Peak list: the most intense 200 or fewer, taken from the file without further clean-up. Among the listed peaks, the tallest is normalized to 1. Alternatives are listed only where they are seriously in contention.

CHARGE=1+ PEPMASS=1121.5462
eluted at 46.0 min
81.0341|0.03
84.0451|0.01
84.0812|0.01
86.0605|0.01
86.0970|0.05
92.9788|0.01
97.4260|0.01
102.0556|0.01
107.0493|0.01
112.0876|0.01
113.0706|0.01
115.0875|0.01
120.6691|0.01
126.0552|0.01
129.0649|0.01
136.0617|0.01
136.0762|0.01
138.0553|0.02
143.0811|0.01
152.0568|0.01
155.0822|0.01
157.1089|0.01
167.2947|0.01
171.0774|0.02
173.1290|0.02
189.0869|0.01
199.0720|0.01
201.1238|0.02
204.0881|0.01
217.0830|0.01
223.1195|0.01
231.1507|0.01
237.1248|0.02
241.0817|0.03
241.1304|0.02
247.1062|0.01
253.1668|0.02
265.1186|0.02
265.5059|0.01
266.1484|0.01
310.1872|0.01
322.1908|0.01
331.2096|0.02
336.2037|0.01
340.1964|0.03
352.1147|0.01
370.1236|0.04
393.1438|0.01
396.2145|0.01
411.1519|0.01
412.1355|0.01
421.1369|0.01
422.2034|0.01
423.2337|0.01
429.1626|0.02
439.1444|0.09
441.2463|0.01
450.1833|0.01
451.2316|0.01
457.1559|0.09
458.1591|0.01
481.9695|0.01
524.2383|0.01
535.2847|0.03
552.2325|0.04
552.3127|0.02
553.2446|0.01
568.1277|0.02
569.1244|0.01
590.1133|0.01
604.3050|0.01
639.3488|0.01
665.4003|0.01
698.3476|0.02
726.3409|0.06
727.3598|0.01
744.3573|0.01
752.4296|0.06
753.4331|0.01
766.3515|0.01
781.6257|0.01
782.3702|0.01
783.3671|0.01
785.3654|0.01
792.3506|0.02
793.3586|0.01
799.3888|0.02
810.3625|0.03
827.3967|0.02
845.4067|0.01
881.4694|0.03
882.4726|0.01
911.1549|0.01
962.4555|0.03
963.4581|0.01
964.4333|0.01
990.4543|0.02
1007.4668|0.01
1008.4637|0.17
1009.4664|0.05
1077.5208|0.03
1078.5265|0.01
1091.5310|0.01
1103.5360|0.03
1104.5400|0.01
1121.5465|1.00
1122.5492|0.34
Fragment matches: 396.2145: y3, 552.3127: y4, 665.4003: y5, 752.4296: y6, 881.4694: y7, 241.0817: b2, 370.1236: b3, 457.1559: b4, 726.3409: b6, 827.3967: b7, 990.4543: b8, 535.2847: y4-NH3, 439.1444: b4-H2O, 552.2325: b5-H2O, 810.3625: b7-NH3, 84.0451: a1, 429.1626: a4, 698.3476: a6, 799.3888: a7, 962.4555: a8, 1103.5360: prec-H2O, 1121.5465: prec, 173.1290: internal SL-CO, 189.0869: internal ES-CO, 199.0720: internal ES-H2O, 201.1238: internal SL, 217.0830: internal ES, 237.1248: internal TY-CO, 247.1062: internal TY-H2O, 265.1186: internal TY, 86.0970: imm. L/I, 102.0556: imm. E, 112.0876: imm. R-NH3, 136.0762: imm. Y, 458.1591: b4 iso1, 753.4331: y6 iso1, 882.4726: y7 iso1, 963.4581: a8 iso1, 1104.5400: prec-H2O iso1, 1122.5492: prec iso1
Ranking:
1) (pyro)-QEESLRTYL, 0.99
Elemental formula: C49H76N12O18
Monoisotopic mass: 1120.5401 Da
Matched intensity: 73%
Bond coverage: 7 of 8
Order taken from the database: Q1-E2

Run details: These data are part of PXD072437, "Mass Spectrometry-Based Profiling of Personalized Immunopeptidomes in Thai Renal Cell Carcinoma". The sample was sourced from Homo sapiens. Sample conditions: material: kidney tumour tissue; clinical group: renal cell carcinoma; extract: HLA class I immunopeptides (W6/32 immunoprecipitation); fraction: 3. Sample preparation did not include digestion with a protease. Acquired on Q Exactive HF.